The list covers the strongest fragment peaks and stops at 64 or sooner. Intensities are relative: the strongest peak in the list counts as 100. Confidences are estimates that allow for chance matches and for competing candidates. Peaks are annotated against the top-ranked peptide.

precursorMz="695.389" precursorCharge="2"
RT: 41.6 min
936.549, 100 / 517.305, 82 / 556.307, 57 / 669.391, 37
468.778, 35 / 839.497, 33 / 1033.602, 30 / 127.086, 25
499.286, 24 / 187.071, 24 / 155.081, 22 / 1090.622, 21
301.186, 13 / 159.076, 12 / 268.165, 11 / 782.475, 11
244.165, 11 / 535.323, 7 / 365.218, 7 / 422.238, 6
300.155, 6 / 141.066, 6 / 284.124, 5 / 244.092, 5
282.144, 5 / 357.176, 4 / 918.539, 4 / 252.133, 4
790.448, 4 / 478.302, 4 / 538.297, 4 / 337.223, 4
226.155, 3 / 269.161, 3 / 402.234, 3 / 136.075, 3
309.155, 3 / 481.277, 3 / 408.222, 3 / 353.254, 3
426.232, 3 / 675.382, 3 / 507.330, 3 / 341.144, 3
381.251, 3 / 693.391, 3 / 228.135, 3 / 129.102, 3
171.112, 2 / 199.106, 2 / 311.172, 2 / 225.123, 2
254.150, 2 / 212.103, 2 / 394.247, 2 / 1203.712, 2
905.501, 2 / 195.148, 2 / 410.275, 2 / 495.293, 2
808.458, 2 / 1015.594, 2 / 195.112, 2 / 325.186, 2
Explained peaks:
244.165 y2 +PK
301.186 y3 +G
402.234 y4 +T
499.286 y5 +P
556.307 y6 +G
669.391 y7 +L
782.475 y8 +L
839.497 y9 +G
936.549 y10 +P
468.778 y10++
1033.602 y11 +P
517.305 y11++
1090.622 y12 +G
1203.712 y13 +L
187.071 b2 +GE
300.155 b3 +L
357.176 b4 +G
129.102 y1-H2O
226.155 y2-H2O
481.277 y5-H2O
538.297 y6-H2O
918.539 y10-H2O
1015.594 y11-H2O
282.144 b3-H2O
159.076 a2
127.086 internal GP-CO
155.081 internal GP
171.112 internal LG
195.112 internal PP
199.106 internal PT
252.133 internal GPP
268.165 internal LGP
309.155 internal GPPG
365.218 internal LGPP
381.251 internal PGLL
478.302 internal PPGLL
535.323 internal PPGLLG
Sequence: GELGPPGLLGPTGPK 99%
PTMs: none
Observed mass: 1388.763 Da
Stretches of unproven order: G1-E2, P14-K15

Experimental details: Recorded for this sample: run type: standard. Ion dissociation was performed by HCD. Origin: chemical peptide synthesis.